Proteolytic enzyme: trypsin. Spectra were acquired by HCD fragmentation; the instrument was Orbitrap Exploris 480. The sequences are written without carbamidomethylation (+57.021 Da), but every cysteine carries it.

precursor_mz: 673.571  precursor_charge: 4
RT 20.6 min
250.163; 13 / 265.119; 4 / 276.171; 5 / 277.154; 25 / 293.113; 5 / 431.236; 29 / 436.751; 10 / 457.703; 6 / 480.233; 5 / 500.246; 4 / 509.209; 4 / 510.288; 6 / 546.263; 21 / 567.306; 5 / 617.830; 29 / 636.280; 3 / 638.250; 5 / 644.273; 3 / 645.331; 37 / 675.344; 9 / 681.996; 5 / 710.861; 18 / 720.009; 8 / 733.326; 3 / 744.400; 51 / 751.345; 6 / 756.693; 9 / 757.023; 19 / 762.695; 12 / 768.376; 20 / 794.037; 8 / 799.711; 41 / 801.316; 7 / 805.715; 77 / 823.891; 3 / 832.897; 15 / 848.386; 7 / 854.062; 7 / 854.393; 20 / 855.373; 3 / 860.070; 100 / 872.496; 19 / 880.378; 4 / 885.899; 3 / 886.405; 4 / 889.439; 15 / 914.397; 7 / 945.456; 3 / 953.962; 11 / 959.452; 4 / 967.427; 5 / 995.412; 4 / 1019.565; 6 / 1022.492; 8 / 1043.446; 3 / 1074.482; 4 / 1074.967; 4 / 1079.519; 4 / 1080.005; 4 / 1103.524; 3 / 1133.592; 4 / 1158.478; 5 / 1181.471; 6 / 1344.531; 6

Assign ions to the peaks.
* 431.24 = y4+
* 546.26 = y5+
* 645.33 = y6+
* 744.40 = y7+
* 872.50 = y8+
* 436.75 = y8++
* 1019.57 = y9+
* 510.29 = y9++
* 567.31 = y10++
* 617.83 = y11++
* 675.34 = y12++
* 710.86 = y13++
* 768.38 = y14++
* 832.90 = y15++
* 889.44 = y16++
* 953.96 = y17++
* 1022.49 = y18++
* 682.00 = y18+++
* 1079.52 = y19++
* 720.01 = y19+++
* 762.70 = y20+++
* 805.72 = y21+++
* 860.07 = y22+++
* 277.15 = b2+
* 914.40 = b7+
* 457.70 = b7++
* 636.28 = b10++
* 265.12 = y5-NH3++
* 823.89 = y15-H2O++
* 886.41 = a7+
* 276.17 = internal FK
* 293.11 = internal YE
* 509.21 = internal EQNH

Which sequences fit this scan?
IYEQNHELEDADTNFKVVDAQGR
Conf.: secure

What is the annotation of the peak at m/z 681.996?
What appears at m/z 681.996 is y18+++, namely the last 18 residues (HELEDADTNFKVVDAQGR), charge 3+.

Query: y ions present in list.
y4, y5, y6, y7, y8, y9, y10, y11, y12, y13, y14, y15, y16, y17, y18, y19, y20, y21 and y22.

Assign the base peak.
At m/z 860.070 the ion is y22+++, which denotes the last 22 residues (YEQNHELEDADTNFKVVDAQGR), charge 3+.

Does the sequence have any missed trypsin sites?
The chain stayed uncut after K16, which makes 1.